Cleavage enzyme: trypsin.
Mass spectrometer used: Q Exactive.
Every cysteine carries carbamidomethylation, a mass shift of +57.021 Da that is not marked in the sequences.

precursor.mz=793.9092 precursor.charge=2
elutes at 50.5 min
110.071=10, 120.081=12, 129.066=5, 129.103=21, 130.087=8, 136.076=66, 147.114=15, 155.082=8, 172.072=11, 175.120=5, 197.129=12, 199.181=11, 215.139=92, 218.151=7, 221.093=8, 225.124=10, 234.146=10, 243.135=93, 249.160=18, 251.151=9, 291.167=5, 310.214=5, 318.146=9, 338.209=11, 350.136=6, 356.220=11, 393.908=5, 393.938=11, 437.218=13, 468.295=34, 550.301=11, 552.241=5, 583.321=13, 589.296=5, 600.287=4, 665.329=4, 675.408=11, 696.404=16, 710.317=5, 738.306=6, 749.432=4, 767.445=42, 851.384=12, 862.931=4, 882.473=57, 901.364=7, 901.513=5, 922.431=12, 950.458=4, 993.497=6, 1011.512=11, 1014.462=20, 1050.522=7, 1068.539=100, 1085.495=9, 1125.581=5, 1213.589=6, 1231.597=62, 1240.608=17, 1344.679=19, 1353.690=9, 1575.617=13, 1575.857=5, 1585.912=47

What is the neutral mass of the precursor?
M = (m/z − 1.00728) × 2 = 1585.804 Da.

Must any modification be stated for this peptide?
Yes, it is modified: deamidation on N7.

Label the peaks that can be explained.
147.11 -> y1, 218.15 -> y2, 468.30 -> y4, 583.32 -> y5, 696.40 -> y6, 767.45 -> y7, 882.47 -> y8, 1011.51 -> y9, 1068.54 -> y10, 1231.60 -> y11, 1344.68 -> y12, 243.14 -> b2, 356.22 -> b3, 129.10 -> y1-H2O, 130.09 -> y1-NH3, 749.43 -> y7-H2O, 993.50 -> y9-H2O, 1050.52 -> y10-H2O, 1213.59 -> y11-H2O, 225.12 -> b2-H2O, 338.21 -> b3-H2O, 215.14 -> a2, 221.09 -> YG internal, 251.15 -> HL internal, 350.14 -> YGE internal, 437.22 -> ALDH internal, 110.07 -> imm H, 136.08 -> imm Y

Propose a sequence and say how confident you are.
1. EIIYGEN[Deamidated]ALDHLAK (99%)

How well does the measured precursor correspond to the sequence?
Compared with the calculated m/z (793.9067), the error amounts to +3.2 ppm.

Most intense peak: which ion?
That's y10 at m/z 1068.539, in other words the last 10 residues (GENALDHLAK), charge 1+.

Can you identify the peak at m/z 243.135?
It is b2 at m/z 243.135: the first 2 residues (EI), charge 1+.

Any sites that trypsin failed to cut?
None present.